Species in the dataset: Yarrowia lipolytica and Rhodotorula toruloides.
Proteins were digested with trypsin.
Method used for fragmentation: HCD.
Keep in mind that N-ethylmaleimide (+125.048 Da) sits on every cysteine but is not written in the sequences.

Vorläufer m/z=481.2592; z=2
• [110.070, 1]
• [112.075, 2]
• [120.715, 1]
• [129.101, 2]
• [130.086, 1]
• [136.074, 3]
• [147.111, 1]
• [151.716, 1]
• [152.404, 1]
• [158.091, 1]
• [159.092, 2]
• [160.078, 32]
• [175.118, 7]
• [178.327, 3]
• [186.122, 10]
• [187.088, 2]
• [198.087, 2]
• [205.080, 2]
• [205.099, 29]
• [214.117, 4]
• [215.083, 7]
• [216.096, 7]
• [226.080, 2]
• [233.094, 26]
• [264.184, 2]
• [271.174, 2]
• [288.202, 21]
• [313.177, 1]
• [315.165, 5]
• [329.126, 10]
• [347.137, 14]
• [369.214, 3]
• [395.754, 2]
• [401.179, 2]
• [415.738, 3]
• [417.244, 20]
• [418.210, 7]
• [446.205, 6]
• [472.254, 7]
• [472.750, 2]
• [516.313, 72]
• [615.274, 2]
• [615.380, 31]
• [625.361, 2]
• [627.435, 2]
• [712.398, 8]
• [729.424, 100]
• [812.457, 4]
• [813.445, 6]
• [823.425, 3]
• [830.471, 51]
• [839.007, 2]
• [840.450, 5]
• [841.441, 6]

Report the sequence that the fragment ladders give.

For precursor m/z 481.2592 and charge 2+: neutral mass 960.504 Da.

From a start of water plus a proton (19.018), the y ions read from the C-terminal end:
y1 175.118: +156.100 = R
y2 288.202: +113.084 = L/I
y3 417.244: +129.042 = E
y4 516.313: +99.069 = V
y5 615.380: +99.067 = V
y6 729.424: +114.044 = N
y7 830.471: +101.047 = T
From: last y ion; to: whole peptide (MH+); difference: 131.04 = M

b ions, from the N-terminus, starting at a proton (1.007):
b2 233.094: +232.087 = a gap that could be M + T
b3 347.137: +114.043 = N
b4 446.205: +99.068 = V

Matched to MTNVVELR, 960.506 Da calc. The mass differences alone cannot distinguish L from I.

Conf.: 99%
Marked peaks: y6 (729.424), y4 (516.313), y7 (830.471), y5 (615.380), a2 (205.099), b2 (233.094), y2 (288.202), y3 (417.244), b3 (347.137), b3-H2O (329.126), int(NV-CO) (186.122), y6-NH3 (712.398), a4 (418.210), y1 (175.118), int(TN) (216.096), parent-H2O(2+) (472.254), b2-H2O (215.083), b4 (446.205), y7-NH3 (813.445), int(TNV) (315.165), int(NV) (214.117), y7-H2O (812.457), y7(2+) (415.738), int(TN-H2O) (198.087), y2-NH3 (271.174), parent-NH3(2+) (472.750), y1-NH3 (158.091)